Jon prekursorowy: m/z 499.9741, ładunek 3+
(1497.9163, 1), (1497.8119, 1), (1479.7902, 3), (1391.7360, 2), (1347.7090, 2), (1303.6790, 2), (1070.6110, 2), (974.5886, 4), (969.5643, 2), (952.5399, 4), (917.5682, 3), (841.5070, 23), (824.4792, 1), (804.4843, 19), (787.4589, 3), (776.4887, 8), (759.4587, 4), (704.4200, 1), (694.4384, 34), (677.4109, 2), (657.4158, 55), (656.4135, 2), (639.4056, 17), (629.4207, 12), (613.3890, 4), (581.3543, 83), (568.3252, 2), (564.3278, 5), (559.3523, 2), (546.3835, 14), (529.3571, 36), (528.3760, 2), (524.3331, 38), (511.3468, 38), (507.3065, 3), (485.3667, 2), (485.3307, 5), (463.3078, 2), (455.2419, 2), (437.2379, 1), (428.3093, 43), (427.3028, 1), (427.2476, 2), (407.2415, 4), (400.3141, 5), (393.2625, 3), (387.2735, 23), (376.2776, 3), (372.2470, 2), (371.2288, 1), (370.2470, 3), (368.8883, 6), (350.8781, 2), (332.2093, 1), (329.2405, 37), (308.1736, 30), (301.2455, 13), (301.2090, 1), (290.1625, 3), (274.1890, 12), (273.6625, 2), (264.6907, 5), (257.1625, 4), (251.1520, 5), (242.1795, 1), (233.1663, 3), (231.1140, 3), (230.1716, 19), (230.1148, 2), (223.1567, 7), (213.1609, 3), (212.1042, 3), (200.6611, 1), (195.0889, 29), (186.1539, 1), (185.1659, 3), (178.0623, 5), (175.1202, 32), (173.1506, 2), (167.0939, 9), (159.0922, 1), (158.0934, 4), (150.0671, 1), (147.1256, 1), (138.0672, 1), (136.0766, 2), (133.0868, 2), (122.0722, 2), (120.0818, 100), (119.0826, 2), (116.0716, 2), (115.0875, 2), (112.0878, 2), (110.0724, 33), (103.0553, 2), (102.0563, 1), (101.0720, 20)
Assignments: 175.1202 is y1, 274.1890 is y2, 387.2735 is y3, 524.3331 is y4, 581.3543 is y5, 694.4384 is y6, 841.5070 is y7, 969.5643 is y8, 1070.6110 is y9, 329.2405 is b1, 428.3093 is b2, 529.3571 is b3, 657.4158 is b4, 804.4843 is b5, 917.5682 is b6, 974.5886 is b7, 158.0934 is y1-17, 257.1625 is y2-17, 370.2470 is y3-17, 507.3065 is y4-17, 564.3278 is y5-17, 677.4109 is y6-17, 824.4792 is y7-17, 952.5399 is y8-17, 511.3468 is b3-18, 639.4056 is b4-18, 787.4589 is b5-17, 301.2455 is a1, 400.3141 is a2, 629.4207 is a4, 776.4887 is a5, 1497.9163 is prec, 167.0939 is int(GH-28), 185.1659 is int(IV-28), 195.0889 is int(GH), 212.1042 is int(TQ-18), 213.1609 is int(IV), 223.1567 is int(HI-28), 230.1148 is int(TQ), 251.1520 is int(HI), 308.1736 is int(LGH), 407.2415 is int(GHIV), 455.2419 is int(FLGH), 101.0720 is Q immonium, 110.0724 is H immonium, 112.0878 is R-17 immonium, 120.0818 is F immonium, 230.1716 is tag ion
Likeliest peptide: [TMT6plex]-VVTQFLGHIVR (prob. 0.99)
Mods: a TMT 6/10/11-plex tag on the N-terminus
Formula: C67[13C]4H117N18[15N]O16
Theoretical neutral mass: 1496.9030 Da
Matched intensity: 87%
Cleavages seen: 10 of 10
Order not fixed by the main ion series: none

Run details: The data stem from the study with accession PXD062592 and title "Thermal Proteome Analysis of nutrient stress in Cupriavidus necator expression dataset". The sample comes from Cupriavidus necator H16. The sample: strain: H16; material: cells. The proteins underwent trypsin digestion. Acquired on Q Exactive. Peaks come from MaxQuant's processed lists, in which most multiply charged fragments are given as 1+.